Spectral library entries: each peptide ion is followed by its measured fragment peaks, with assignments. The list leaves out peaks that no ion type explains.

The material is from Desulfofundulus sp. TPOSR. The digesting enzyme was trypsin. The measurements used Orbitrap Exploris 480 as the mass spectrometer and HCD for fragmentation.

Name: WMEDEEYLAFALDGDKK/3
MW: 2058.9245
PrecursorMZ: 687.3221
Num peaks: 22
102.0556 18 E immonium
104.0535 12 M immonium
120.0814 100 F immonium
129.1023 60 y1-H2O
136.0763 53 Y immonium
147.1131 13 y1
159.0921 79 W immonium
275.2100 23 y2
286.1429 18 int LDG
290.1349 22 a2
374.1206 25 int EDE
447.2557 38 y4
562.2878 37 y5
675.3716 41 y6
676.3641 14 y12-H2O²⁺
746.4016 58 y7
820.2979 19 b6
893.4766 74 y8
937.4448 16 y16²⁺
964.5113 83 y9
983.3514 24 b7
1240.6615 18 y11
Assignment confidence: confident

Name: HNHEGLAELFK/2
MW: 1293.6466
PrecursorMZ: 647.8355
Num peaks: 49
102.0558 4 E immonium
110.0718 87 H immonium
120.0814 39 F immonium
129.1029 48 y1-H2O
130.0871 20 y1-NH3
147.1136 50 y1
224.1160 9 a2
235.0837 19 b2-NH3
252.1105 100 b2
276.1729 9 y2-H2O
294.1830 62 y2
344.6643 3 b6²⁺
371.1575 28 b3-H2O
380.1815 12 b7²⁺
381.1517 3 int NHE
389.1718 7 b3
407.2673 21 y3
436.1887 7 b8-NH3²⁺
437.2169 4 int HEGL
444.7037 84 b8²⁺
492.2448 3 b9-H2O²⁺
501.2509 29 b9²⁺
518.2104 16 b4
522.2820 14 y9²⁺
536.3132 8 y4
570.7880 14 y10-NH3²⁺
574.7810 3 b10²⁺
579.3043 38 y10²⁺
607.3445 13 y5
638.8283 21 prec-H2O²⁺
639.3228 54 prec-NH3²⁺
688.3179 16 b6
720.4356 5 y6
742.3249 3 b7-NH3
759.3540 15 b7
777.4540 35 y7
870.3932 7 b8-H2O
871.3746 13 b8-NH3
888.3978 56 b8
906.5011 36 y8
983.4811 6 b9-H2O
984.4739 11 b9-NH3
1001.4870 42 b9
1025.5613 5 y9-H2O
1043.5569 84 y9
1120.5526 6 a10
1131.5356 4 b10-NH3
1148.5485 18 b10
1157.5972 27 y10
Assignment confidence: confident